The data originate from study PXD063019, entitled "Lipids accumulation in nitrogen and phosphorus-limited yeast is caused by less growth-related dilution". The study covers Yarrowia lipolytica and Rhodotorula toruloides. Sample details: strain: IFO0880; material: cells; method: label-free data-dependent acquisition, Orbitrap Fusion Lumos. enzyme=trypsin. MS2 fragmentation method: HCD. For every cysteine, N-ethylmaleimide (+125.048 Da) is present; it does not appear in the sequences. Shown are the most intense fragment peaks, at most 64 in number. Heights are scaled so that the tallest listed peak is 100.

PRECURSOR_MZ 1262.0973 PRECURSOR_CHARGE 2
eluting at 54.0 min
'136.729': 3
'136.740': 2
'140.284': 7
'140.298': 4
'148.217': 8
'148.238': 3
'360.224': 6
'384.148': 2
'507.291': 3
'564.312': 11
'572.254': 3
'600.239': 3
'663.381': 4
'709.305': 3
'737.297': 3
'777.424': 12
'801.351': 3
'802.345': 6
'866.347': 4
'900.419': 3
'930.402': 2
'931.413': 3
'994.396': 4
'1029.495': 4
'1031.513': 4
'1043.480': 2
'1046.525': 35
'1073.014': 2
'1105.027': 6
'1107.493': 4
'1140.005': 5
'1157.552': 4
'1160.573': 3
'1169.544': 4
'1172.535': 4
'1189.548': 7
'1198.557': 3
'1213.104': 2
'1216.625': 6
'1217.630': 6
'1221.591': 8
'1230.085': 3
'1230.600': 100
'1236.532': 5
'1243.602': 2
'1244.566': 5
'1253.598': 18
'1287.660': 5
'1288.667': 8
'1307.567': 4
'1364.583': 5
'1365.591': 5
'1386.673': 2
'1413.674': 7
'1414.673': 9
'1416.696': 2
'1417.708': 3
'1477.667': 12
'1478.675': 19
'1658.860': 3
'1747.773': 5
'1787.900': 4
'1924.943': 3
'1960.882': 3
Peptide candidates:
* SVEM[Oxidation]HHEQLEAGLPGDNVGFNVK [99%]
Modifications: oxidation on M4 | Molecular formula: C108H167N31O37S | Cleavages seen: 14 of 22 | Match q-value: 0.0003 | Precursor neutral mass: 2522.180 Da | Order not shown by the fragments: S1-H5, P14-D16, N21-K23
Annotation: {"y10": 1046.525, "b13 iso1": 1478.675, "precursor-NH3++": 1253.598, "b13": 1477.667, "y7": 777.424, "y5": 564.312, "b13-CH4SO iso1": 1414.673, "y13 iso1": 1288.667, "b13-CH4SO": 1413.674, "y12 iso1": 1217.630, "b7-CH4SO": 802.345, "y3": 360.224, "y12": 1216.625, "b10": 1236.532, "b12 iso1": 1365.591, "y13": 1287.660, "b12": 1364.583, "b9": 1107.493, "b8": 994.396, "b7": 866.347, "y10-NH3": 1029.495, "y6": 663.381, "b11": 1307.567, "b10-CH4SO": 1172.535, "y4": 507.291, "b6": 737.297, "y14 iso1": 1417.708, "a6": 709.305, "b5": 600.239, "y14": 1416.696, "internal PGDN": 384.148, "b9-CH4SO": 1043.480, "b8-CH4SO": 930.402}